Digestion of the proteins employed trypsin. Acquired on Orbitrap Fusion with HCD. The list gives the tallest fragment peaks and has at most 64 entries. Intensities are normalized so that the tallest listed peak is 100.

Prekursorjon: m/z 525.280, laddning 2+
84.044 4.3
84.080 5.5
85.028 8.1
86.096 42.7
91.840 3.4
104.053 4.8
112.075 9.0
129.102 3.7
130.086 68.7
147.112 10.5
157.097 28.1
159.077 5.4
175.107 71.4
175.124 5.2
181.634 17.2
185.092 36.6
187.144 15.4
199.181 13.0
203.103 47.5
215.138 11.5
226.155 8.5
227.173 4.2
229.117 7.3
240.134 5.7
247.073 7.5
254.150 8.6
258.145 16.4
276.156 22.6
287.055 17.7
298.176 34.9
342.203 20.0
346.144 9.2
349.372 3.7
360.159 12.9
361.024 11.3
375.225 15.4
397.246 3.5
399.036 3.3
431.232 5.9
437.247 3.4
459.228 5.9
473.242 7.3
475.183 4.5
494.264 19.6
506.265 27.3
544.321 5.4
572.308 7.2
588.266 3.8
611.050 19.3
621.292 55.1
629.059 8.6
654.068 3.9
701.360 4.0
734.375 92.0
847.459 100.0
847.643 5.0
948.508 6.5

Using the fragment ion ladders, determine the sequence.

At charge 2+, a precursor m/z of 525.280 gives a neutral mass of 1048.545 Da.

y ladder, starting at 19.018 for water plus a proton, read from the C-terminus:
y1 147.112: +128.094 = K
y2 276.156: +129.044 = E
y3 375.225: +99.069 = V
y4 506.265: +131.040 = M
y5 621.292: +115.027 = D
y6 734.375: +113.083 = L/I
y7 847.459: +113.084 = L/I
y8 948.508: +101.049 = T
End of the y ladder to MH+: 101.04 = T

The peptide assignment is TTLLDMVEK, for which the calculated mass is 1048.547 Da. The ladders do not distinguish L from I.

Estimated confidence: almost certain
Annotated peaks: 847.46 = y7 | 734.38 = y6 | 175.11 = a2 | 130.09 = y1-NH3 | 621.29 = y5 | 203.10 = b2 | 86.10 = imm(L/I) | 185.09 = b2-H2O | 298.18 = b3-H2O | 506.27 = y4 | 276.16 = y2 | 342.20 = internal-LLD | 258.15 = y2-H2O | 187.14 = internal-TL-CO | 375.23 = y3 | 360.16 = internal-LDM | 215.14 = internal-TL | 147.11 = y1 | 346.14 = internal-DMV | 247.07 = internal-DM | 229.12 = internal-LD | 473.24 = internal-LLDM | 948.51 = y8 | 459.23 = internal-LDMV | 84.08 = imm(K-NH3) | 104.05 = imm(M) | 475.18 = internal-DMVE | 84.04 = imm(E-H2O) | 129.10 = y1-H2O